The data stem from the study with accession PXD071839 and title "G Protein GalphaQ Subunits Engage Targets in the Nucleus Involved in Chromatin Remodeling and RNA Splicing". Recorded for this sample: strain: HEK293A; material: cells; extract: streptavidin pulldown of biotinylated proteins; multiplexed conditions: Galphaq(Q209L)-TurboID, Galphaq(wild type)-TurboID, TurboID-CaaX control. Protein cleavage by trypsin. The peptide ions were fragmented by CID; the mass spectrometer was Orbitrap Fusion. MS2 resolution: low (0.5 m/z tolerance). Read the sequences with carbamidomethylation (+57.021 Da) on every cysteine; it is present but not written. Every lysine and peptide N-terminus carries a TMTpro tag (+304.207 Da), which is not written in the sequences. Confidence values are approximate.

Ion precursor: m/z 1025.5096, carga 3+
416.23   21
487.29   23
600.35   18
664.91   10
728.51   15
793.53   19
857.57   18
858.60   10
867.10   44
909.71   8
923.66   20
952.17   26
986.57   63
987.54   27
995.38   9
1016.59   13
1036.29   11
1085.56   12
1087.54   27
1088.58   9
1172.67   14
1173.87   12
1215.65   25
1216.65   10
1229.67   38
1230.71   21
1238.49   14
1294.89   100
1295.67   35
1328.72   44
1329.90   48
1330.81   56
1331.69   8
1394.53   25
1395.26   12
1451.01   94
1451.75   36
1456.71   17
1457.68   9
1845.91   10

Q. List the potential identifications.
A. YCM[+15.9949]QLAQIQEM[+15.9949]IGSVEEQLAQLR [99%]

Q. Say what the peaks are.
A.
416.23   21 y3
487.29   23 y4
600.35   18 y5 or a2
664.91   10 b8^2
728.51   15 y6
793.53   19 b10^2
857.57   18 y7
858.60   10 y7 13C
867.10   44 b11^2
909.71   8 n/a
923.66   20 b12^2
952.17   26 b13^2
986.57   63 y8
987.54   27 y8 13C
995.38   9 b14^2
1016.59   13 b5
1036.29   11 b15-H2O^2
1085.56   12 y9
1087.54   27 b6
1088.58   9 b6 13C
1172.67   14 y10
1173.87   12 y10 13C
1215.65   25 b7
1216.65   10 b7 13C
1229.67   38 y11
1230.71   21 y11 13C
1238.49   14 b18^2
1294.89   100 b19^2
1295.67   35 n/a
1328.72   44 b8
1329.90   48 b20^2
1330.81   56 n/a
1331.69   8 n/a
1394.53   25 b21^2
1395.26   12 n/a
1451.01   94 b22^2
1451.75   36 n/a
1456.71   17 b9
1457.68   9 b9 13C
1845.91   10 b12

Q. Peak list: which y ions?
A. y3, y4, y6, y7, y8, y9, y10 and y11.

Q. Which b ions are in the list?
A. b5, b6, b7, b8, b9, b10, b11, b12, b13, b14, b18, b19, b20, b21 and b22.